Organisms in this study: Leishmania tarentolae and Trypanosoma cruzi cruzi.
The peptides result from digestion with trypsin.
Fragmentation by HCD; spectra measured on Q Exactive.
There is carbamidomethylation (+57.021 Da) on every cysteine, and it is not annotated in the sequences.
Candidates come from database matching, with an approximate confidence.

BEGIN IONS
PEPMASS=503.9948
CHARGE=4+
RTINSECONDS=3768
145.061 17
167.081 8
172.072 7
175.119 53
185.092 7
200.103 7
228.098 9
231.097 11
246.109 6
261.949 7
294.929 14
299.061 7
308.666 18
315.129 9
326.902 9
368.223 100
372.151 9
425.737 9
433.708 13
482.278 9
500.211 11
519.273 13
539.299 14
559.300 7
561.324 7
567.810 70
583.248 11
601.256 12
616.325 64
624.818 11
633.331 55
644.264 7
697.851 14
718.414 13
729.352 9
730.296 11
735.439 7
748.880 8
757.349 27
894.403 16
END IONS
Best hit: SGTSGQTEMGNLDPVRAHR - 99%
Modified residues: none
Precursor error: +0.4 ppm
Bonds covered: 10 of 18
Taxon: Leishmania tarentolae
Neutral mass: 2011.950 Da
Peak identities: b2 at 145.061, int(GN) at 172.072, y1 at 175.119, b3-H2O at 228.098, int(TE) at 231.097, b3 at 246.109, b4-H2O at 315.129, y6^2+ at 368.223, b5-H2O at 372.151, y7^2+ at 425.737, y8^2+ at 482.278, b6-H2O at 500.211, y9^2+ at 539.299, y10-NH3^2+ at 559.300, int(PVRAH) at 561.324, y10^2+ at 567.810, b7-H2O at 601.256, y11-NH3^2+ at 624.818, y11^2+ at 633.331, y12^2+ at 697.851, y6-NH3 at 718.414, b8-H2O at 730.296, y6 at 735.439